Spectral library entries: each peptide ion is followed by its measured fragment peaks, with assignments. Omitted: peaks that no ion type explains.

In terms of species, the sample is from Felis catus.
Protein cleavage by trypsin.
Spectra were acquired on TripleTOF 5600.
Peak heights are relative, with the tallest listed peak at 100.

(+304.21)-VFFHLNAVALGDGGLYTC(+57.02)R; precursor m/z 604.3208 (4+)
```text
110.072/80 imm H
136.074/67 imm Y
158.094/14 y1-NH3
175.118/34 y1
305.210/33 cleaved tag
318.126/21 y2-NH3
335.147/18 y2
404.278/36 b1
436.196/37 y3
436.232/13 HLNA internal
551.346/25 b2
582.240/15 y4-NH3
599.259/78 y4
652.382/19 b9²⁺
698.419/66 b3
712.336/13 y5
769.375/24 y6
807.479/19 a4
826.396/17 y7
835.471/65 b4
998.422/25 y9
1062.599/100 b6
1133.631/75 b7
1204.715/24 a8
1232.728/16 b8
```
Estimated probability: 0.99

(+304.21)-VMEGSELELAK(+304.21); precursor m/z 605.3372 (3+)
```text
102.054/14 imm E
261.089/6 ME internal
305.214/18 cleaved tag
376.284/9 a1
451.315/87 y1
522.354/50 y2
535.319/32 b2
635.439/24 y3
636.379/8 a3
664.364/18 b3
721.392/17 b4
764.474/12 y4
790.404/29 b5-H2O
808.412/10 b5
909.468/23 a6
919.457/10 b6-H2O
937.456/100 b6
1050.537/11 b7
1179.592/16 b8
```
Estimated probability: 0.99

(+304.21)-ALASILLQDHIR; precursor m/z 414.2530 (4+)
```text
110.068/15 imm H
175.119/34 y1
223.156/9 HI-CO internal
251.150/19 HI internal
288.201/10 y2
305.215/15 cleaved tag
348.251/15 a1
376.248/100 b1
381.155/16 QDH internal
408.233/15 y3-NH3
425.266/62 y3
489.331/50 b2
522.275/7 y4-H2O
523.261/9 y4-NH3
540.293/19 y4
560.367/9 b3
650.335/9 y5-H2O
651.312/17 y5-NH3
668.345/29 y5
781.445/35 y6
876.507/7 y7-H2O
877.473/10 y7-NH3
894.530/36 y7
1094.645/5 y9
```
Estimated probability: 0.99